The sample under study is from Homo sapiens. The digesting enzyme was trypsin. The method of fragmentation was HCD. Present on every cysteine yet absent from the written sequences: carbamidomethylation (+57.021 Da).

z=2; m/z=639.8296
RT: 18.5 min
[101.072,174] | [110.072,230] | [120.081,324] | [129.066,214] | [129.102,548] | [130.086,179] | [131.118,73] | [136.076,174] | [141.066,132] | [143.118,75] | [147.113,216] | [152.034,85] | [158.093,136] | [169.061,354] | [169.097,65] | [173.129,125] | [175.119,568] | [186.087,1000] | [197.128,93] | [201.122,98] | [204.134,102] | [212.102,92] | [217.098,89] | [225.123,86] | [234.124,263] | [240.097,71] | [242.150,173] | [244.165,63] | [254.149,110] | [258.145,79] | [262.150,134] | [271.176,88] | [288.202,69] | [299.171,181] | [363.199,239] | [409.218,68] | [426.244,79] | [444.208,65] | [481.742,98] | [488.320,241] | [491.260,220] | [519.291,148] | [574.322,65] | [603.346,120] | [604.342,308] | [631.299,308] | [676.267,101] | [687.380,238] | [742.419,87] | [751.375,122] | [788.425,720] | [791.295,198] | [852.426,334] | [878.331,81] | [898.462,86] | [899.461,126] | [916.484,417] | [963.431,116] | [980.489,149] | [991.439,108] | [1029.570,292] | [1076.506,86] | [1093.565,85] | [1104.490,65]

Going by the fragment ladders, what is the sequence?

The precursor at m/z 639.8296 with charge 2+ has a neutral mass of 1277.645 Da.

Reading from the C-terminal end, the y series starts at water plus a proton (19.018):
y1 175.119: +156.101 = R
y2 262.150: +87.031 = S
y3 363.199: +101.049 = T
y4 491.260: +128.061 = Q
y5 604.342: +113.082 = L/I
y6 751.375: +147.033 = M(+15.99)
y7 852.426: +101.051 = T
y8 980.489: +128.063 = Q
y9 1093.565: +113.076 = L/I
MH+ exceeds the last y ion by 185.09, corresponding to a gap that fits A + N, or G + Q (order open)

b ions: N-terminus first, starting mass one proton (1.007):
b2 186.087: +185.080 = a gap that fits A + N, or G + Q (order open)
b3 299.171: +113.084 = L/I

Result: [185.080 Da]LQTM[Oxidation]LQTSR, incomplete where a mass is shown. L = Leu or Ile.

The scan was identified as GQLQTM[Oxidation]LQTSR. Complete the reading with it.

- GQ: calculated 185.080, observed 185.080
Calculated mass 1277.640 Da; observed 1277.645 Da.

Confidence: 99%
Ion assignments:
b_2: 186.087
y_7-CH4SO: 788.425
y_1: 175.119
y_8-CH4SO: 916.484
b_2-NH3: 169.061
y_7: 852.426
y_5: 604.342
y_9-CH4SO: 1029.570
y_3: 363.199
y_6-CH4SO: 687.380
y_4: 491.260
b_3: 299.171
immonium Q: 101.072
y_8: 980.489
a_2: 158.093
y_2: 262.150
y_6: 751.375
y_8-H2O 2+: 481.742
a_3: 271.176
y_9: 1093.565
b_4-H2O: 409.218